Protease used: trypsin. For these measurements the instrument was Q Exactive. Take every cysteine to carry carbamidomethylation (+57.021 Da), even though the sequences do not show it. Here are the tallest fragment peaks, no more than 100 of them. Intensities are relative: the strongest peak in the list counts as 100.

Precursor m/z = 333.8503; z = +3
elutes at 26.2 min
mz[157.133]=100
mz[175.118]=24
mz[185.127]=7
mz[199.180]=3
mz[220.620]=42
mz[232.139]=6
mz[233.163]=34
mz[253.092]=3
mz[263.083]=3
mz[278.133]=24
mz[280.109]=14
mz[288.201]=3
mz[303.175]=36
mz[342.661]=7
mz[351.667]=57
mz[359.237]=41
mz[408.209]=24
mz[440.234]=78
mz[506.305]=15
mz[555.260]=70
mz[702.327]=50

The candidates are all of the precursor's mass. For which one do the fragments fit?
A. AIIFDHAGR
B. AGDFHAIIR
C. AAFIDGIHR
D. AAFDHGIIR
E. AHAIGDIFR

A (AIIFDHAGR).

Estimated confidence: 99%
Annotated peaks:
157.133,a2
440.234,y4
555.260,y5
351.667,y6^2
702.327,y6
220.620,y4^2
303.175,y3
175.118,y1
278.133,y5^2
408.209,y7^2
185.127,b2
342.661,y6-H2O^2
232.139,y2
253.092,int(DH)